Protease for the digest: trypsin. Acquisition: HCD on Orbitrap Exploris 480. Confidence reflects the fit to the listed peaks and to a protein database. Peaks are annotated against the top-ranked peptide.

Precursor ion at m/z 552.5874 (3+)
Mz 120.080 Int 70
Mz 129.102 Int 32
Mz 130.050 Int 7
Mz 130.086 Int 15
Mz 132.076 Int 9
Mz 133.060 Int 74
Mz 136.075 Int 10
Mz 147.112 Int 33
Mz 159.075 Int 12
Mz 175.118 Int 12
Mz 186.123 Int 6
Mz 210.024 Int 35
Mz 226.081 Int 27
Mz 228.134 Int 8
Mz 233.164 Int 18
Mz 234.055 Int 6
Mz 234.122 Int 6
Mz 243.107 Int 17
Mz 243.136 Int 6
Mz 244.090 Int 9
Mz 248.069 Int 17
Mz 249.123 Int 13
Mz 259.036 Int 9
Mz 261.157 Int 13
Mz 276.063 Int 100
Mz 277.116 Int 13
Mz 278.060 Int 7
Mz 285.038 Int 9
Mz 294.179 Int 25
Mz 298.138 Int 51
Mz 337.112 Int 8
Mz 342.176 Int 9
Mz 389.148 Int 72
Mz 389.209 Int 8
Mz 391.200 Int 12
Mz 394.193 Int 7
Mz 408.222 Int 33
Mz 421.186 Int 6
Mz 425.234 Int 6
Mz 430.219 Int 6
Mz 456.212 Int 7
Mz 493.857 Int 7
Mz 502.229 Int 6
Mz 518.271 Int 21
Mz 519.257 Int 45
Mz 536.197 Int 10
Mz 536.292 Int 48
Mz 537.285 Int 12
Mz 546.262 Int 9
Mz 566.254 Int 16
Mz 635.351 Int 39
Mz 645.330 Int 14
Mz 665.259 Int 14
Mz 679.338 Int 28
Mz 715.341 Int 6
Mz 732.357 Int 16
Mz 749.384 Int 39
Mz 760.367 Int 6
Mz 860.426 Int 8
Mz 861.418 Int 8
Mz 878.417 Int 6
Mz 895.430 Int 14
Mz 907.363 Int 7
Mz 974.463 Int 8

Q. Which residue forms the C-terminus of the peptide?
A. Lysine, i.e. K.

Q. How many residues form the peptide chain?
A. 13 amino acid residues.

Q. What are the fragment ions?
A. 147.11 y1; 294.18 y2; 408.22 y3; 536.29 y4; 635.35 y5; 749.38 y6; 276.06 b2; 389.15 b3; 665.26 b5; 907.36 b7; 129.10 y1-H2O; 130.09 y1-NH3; 391.20 y3-NH3; 518.27 y4-H2O; 519.26 y4-NH3; 732.36 y6-NH3; 860.43 y7-NH3; 974.46 y8-NH3; 248.07 a2; 226.08 EN-H2O internal; 228.13 VQ internal; 233.16 LF-CO internal; 243.11 NQ internal; 244.09 EN internal; 249.12 FE-CO internal; 261.16 LF internal; 277.12 FE internal; 342.18 QNV internal; 421.19 C[Carbamidomethyl]LF internal; 120.08 immonium F

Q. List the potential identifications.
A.
1. DC[Carbamidomethyl]LFENQNVQNFK - high